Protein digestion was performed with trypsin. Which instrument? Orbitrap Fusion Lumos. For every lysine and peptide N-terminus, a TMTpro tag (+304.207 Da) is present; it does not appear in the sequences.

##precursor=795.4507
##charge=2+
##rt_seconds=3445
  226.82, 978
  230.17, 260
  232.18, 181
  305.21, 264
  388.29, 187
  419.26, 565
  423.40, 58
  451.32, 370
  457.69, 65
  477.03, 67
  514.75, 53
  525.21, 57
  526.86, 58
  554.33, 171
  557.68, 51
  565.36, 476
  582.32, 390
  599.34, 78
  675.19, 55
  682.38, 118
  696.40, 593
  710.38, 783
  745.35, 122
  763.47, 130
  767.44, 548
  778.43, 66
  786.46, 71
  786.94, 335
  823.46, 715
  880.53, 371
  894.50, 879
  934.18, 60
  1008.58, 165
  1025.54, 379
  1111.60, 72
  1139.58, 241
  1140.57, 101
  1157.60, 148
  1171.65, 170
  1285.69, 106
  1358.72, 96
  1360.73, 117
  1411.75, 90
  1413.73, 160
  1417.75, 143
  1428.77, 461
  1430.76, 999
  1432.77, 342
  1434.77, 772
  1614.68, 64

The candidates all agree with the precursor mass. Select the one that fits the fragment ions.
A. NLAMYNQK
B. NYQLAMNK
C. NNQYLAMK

The answer is B, NYQLAMNK. The matched b and y ions number 4 for A, 14 for B and 4 for C.

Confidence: confident
Peak assignments: whole tag (305.21), b1 (419.26), y1 (451.32), a2 (554.33), y2 (565.36), b2 (582.32), a3 (682.38), y3 (696.40), b3 (710.38), y4 (767.44), parent-NH3++ (786.94), b4 (823.46), y5 (880.53), b5 (894.50), y6 (1008.58), b6 (1025.54), b7 (1139.58), y7 (1171.65)